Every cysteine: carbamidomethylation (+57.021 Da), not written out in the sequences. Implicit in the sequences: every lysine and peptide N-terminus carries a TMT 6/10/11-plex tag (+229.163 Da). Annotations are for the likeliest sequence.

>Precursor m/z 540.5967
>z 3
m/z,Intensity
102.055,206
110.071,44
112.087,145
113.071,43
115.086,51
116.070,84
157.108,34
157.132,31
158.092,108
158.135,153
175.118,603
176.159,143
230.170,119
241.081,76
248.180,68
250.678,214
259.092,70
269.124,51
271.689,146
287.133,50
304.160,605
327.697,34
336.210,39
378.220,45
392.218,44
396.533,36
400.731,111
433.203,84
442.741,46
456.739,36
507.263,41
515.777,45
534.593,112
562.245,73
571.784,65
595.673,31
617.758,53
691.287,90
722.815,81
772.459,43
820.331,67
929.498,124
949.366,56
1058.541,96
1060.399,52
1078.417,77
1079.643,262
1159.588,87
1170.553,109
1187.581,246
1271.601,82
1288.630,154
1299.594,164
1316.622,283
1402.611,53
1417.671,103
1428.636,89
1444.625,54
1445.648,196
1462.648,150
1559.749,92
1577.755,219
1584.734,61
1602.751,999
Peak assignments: y1 (175.118), y2 (304.160), y3 (433.203), y4 (562.245), y5 (691.287), y6 (820.331), y7 (949.366), y8 (1078.417), y9++ (617.758), b2++ (271.689), b3++ (336.210), b4++ (400.731), b5 (929.498), b6 (1058.541), b7 (1187.581), b8 (1316.622), y1-H2O (157.108), y1-NH3 (158.092), y2-NH3 (287.133), y8-H2O (1060.399), b3-NH3++ (327.697), b4-NH3++ (392.218), b5-NH3++ (456.739), b7-NH3 (1170.553), b8-NH3 (1299.594), b9-NH3 (1428.636), a7 (1159.588), a8 (1288.630), p-H2O+++ (534.593), internal EQ(+0.98)-H2O (241.081), internal EQ(+0.98) (259.092), immonium E (102.055), immonium R-NH3 (112.087), tag ion (230.170)
Proposed sequence: RREQ(+0.98)EEEEER
Reliability: confident
Molecular formula: C61[13C]4H107N20[15N]O27
Monoisotopic mass: 1618.7750 Da
Mass error: -4.1 ppm
Explained intensity: 55%
Backbone bonds with an ion: 9 of 9
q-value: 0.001
Protein: Uncharacterized protein (NEMVEDRAFT_v1g233305, A7SK16)
Neutral mass: 1618.768 Da

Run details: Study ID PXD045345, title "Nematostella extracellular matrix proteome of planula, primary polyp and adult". Origin (species): Nematostella vectensis. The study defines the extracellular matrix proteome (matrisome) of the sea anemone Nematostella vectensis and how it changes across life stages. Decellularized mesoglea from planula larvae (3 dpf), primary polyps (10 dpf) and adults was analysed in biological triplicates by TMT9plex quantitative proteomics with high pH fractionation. Sample details: material: decellularized mesoglea (extracellular matrix). Protein digestion was performed with trypsin. Recorded on Q Exactive.